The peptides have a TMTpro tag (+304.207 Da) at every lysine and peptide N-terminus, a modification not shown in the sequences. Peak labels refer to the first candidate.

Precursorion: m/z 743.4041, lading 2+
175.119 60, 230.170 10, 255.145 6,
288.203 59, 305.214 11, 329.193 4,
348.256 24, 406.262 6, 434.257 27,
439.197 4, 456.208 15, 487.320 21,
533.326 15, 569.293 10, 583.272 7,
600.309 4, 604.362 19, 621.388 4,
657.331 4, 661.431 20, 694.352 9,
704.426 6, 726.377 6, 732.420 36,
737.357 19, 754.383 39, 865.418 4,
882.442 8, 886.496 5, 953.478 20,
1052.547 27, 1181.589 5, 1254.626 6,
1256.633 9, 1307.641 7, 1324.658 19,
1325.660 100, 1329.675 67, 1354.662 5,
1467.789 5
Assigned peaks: y1 +R at 175.119; y3 +GP at 329.193; y6 +PSS at 600.309; y7 +G at 657.331; y8 +P at 754.383; y9 +Q at 882.442; y10 +A at 953.478; y11 +V at 1052.547; b1 +E at 434.257; b2 +V at 533.326; b3 +A at 604.362; b4 +Q at 732.420; b6 +PG at 886.496; y2-NH3 at 255.145; y8-NH3 at 737.357; y9-NH3 at 865.418; a1 at 406.262; a4 at 704.426; whole tag at 305.214
Plausible peptides:
- EVAQPGPSSGPR (firm)
Elemental formula: C57[13C]7H105N17[15N]2O21
Explained intensity: 44%
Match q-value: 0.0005
Protein match: Basement membrane-specific heparan sulfate proteoglycan core protein (Hspg2, E9PZ16)
Location: 1512-1523
Species: Mus musculus
Neutral mass: 1484.794 Da
Peptide ends: one end was not made by the enzyme

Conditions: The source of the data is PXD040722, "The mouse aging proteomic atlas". Species of origin: Mus musculus. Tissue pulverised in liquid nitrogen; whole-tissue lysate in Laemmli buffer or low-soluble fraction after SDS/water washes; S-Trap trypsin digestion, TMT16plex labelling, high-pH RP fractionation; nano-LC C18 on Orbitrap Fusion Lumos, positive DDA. Protein cleavage by trypsin. Measurements were performed with Orbitrap Fusion Lumos as the instrument.